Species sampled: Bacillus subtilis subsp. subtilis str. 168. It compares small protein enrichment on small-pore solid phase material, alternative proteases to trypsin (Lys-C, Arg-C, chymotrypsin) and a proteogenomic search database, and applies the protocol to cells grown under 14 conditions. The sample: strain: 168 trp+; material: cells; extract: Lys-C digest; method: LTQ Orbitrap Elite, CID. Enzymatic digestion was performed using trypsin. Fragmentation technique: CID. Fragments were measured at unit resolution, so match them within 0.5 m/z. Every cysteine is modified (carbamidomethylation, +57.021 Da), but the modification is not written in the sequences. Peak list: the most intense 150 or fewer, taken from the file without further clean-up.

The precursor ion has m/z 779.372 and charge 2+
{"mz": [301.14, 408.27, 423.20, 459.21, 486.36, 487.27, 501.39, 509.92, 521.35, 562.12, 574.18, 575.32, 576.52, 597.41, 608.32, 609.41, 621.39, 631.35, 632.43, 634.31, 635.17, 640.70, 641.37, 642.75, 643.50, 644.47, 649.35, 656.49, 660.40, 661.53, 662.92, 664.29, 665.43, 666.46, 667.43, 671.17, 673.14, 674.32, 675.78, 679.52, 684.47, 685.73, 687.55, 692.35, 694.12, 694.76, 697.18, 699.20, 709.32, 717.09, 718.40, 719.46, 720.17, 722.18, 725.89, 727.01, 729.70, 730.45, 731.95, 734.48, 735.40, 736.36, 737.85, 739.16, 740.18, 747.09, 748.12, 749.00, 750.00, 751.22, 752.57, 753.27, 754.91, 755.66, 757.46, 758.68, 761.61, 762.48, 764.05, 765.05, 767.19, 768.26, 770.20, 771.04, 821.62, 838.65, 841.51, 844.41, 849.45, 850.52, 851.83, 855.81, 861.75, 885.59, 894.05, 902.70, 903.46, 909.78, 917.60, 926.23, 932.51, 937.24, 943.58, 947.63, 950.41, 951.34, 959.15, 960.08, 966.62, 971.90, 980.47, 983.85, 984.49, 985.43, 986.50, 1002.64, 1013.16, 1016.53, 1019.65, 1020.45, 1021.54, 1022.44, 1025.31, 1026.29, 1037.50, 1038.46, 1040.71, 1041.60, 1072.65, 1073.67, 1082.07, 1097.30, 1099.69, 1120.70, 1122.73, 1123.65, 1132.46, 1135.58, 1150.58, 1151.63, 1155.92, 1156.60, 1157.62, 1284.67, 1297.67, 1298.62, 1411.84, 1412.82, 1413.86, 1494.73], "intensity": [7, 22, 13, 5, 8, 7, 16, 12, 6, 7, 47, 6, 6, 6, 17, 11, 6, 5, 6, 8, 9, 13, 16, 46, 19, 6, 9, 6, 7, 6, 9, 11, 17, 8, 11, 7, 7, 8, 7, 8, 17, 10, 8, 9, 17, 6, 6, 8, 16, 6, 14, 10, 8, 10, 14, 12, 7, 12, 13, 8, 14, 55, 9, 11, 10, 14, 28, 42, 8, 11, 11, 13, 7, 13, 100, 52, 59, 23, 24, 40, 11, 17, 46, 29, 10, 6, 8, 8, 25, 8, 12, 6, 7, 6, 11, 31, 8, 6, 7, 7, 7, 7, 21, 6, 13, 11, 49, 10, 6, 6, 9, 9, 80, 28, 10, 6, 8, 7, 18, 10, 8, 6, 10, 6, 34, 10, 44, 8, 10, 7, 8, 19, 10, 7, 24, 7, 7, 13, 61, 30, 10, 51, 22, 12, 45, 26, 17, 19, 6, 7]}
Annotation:
  423.20 y3+
  984.49 y7+
  1099.69 y8+
  1156.60 y9+
  1284.67 y10+
  642.75 y10++
  459.21 b4+
  574.18 b5+
  1135.58 b9+
  1411.84 b11+
  521.35 y4-NH3+
  966.62 y7-H2O+
  770.20 precursor-H2O++
  575.32 b5+ 13C
  985.43 y7+ 13C
  1157.62 y9+ 13C
Leading candidate: SWKGDPWYDYLK (99%)
Calculated monoisotopic mass: 1556.7300 Da; Intensity explained: 17%; Protein: Probable siderophore-binding lipoprotein YfiY (yfiY, O31567); Taxon: Bacillus subtilis; Stretches of unproven order: S1-W2, P6-D9, Y10-L11